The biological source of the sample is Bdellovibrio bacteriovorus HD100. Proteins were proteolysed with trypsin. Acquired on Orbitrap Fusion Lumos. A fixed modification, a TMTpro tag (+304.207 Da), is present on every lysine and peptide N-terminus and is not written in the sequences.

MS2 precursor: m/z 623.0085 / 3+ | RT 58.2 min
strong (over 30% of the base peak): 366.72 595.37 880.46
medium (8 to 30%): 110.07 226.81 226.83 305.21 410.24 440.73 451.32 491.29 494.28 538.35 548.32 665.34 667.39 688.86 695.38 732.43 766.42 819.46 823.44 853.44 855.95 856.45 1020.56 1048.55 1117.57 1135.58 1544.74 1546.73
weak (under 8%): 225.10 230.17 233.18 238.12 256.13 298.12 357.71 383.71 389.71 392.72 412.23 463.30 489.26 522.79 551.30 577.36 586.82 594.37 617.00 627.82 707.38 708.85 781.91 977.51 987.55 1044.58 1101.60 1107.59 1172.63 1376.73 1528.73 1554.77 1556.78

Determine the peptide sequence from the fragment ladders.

The 3+ precursor at m/z 623.0085 corresponds to a neutral mass of 1866.004 Da.

y series (read from the C-terminus; start 19.018, water plus a proton):
y1 451.32: +432.30 = K(+304.21)
y2 538.35: +87.03 = S
y3 595.37: +57.02 = G
y4 732.43: +137.06 = H
y5 819.46: +87.03 = S
y7 987.55: +168.09 = a gap, perhaps A + P
y8 1044.58: +57.03 = G
y9 1101.60: +57.02 = G
y10 1172.63: +71.03 = A
y12 1376.73: +204.10 = a gap, perhaps F + G
Spacing between the final y ion and MH+: 490.28 = W with the terminal +304.21

b series, read from the N-terminus, beginning at a proton (1.007):
b1 491.29: +490.28 = W with the terminal +304.21
b2 548.32: +57.03 = G
b3 695.38: +147.06 = F
b4 766.42: +71.04 = A
b5 823.44: +57.02 = G
b6 880.46: +57.02 = G
b7 977.51: +97.05 = P
b8 1048.55: +71.04 = A
b9 1135.58: +87.03 = S

For the matched peptide, WGFAGGPASHGSK, the calculated mass is 1866.003 Da.

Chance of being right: 0.99
Interpreted peaks: imm. H 110.07, internal SH 225.10, internal PAS-H2O 238.12, internal PAS 256.13, cleaved tag 305.21, y4-H2O^2+ 357.71, y4^2+ 366.72, y5^2+ 410.24, y1 451.32, a1 463.30, b1 491.29, y7^2+ 494.28, y8^2+ 522.79, y2 538.35, b2 548.32, y9^2+ 551.30, y3-H2O 577.36, y10^2+ 586.82, y3 595.37, precursor-H2O^3+ 617.00, b10-H2O^2+ 627.82, b11^2+ 665.34, a3 667.39, y12^2+ 688.86, b3 695.38, b12^2+ 708.85, y4 732.43, b4 766.42, y5 819.46, b5 823.44, b6 880.46, b7 977.51, y7 987.55, a8 1020.56, y8 1044.58, b8 1048.55, y9 1101.60, a9 1107.59, b9-H2O 1117.57, b9 1135.58, y10 1172.63, y12 1376.73